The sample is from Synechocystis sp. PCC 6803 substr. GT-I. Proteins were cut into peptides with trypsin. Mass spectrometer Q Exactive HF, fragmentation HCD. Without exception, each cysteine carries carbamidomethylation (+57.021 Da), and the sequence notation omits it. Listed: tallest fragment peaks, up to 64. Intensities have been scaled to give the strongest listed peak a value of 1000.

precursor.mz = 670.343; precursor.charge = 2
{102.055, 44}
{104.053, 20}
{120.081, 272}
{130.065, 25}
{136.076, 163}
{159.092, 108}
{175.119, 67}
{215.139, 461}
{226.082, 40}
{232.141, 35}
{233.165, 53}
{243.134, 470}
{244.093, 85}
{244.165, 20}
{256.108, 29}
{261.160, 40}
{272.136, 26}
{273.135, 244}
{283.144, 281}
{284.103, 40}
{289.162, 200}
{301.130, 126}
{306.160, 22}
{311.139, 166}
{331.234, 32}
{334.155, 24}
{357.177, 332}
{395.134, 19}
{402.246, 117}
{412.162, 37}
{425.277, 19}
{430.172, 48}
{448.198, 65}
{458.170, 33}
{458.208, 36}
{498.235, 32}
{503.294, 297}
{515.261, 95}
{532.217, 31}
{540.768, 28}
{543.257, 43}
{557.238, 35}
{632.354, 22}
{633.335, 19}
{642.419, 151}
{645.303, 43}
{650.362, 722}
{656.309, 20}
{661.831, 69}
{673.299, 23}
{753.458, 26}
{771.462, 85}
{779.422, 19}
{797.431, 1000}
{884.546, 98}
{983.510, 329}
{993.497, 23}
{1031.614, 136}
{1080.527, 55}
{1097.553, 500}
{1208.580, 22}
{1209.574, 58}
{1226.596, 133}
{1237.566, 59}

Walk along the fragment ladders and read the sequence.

The uncharged mass of the precursor at m/z 670.343 (2+) is 1338.671 Da.

Take water plus a proton (19.018) as the start and read the y series from the C-terminus:
y1 175.119: +156.101 = R
y2 232.141: +57.022 = G
y3 289.162: +57.021 = G
y4 402.246: +113.084 = L/I
y5 503.294: +101.048 = T
y6 650.362: +147.068 = F
y7 797.431: +147.069 = F
y8 983.510: +186.079 = W
y9 1097.553: +114.043 = N
y10 1226.596: +129.043 = E
MH+ exceeds the last y ion by 113.08, corresponding to L/I

b series, N-terminal end first, starting from the mass of a proton (1.007):
b2 243.134: +242.127 = a gap consistent with E + L/I, or K + N
b3 357.177: +114.043 = N
b4 543.257: +186.080 = W

Answer: the peptide is IENWFFTLGGR, with calculated mass 1338.672 Da. The ladders do not distinguish L from I.

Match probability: 0.99
Marked peaks:
y7 797.431
y6 650.362
y9 1097.553
b2 243.134
a2 215.139
b3 357.177
y8 983.510
y5 503.294
Imm-F 120.081
internal NW-28 273.135
y3 289.162
y10 1226.596
internal NW 301.130
y4 402.246
Imm-W 159.092
a4 515.261
internal EN 244.093
prec-17^2 661.831
y1 175.119
internal NWF 448.198
y10-17 1209.574
y9-17 1080.527
internal ENW 430.172
Imm-E 102.055
b4 543.257
internal EN-18 226.082
internal ENW-18 412.162
y2 232.141
y9-17^2 540.768
y3-17 272.136
internal WF 334.155
b5-17 673.299
y10-18 1208.580
internal WF-28 306.160
y6-18 632.354
y6-17 633.335
y7-18 779.422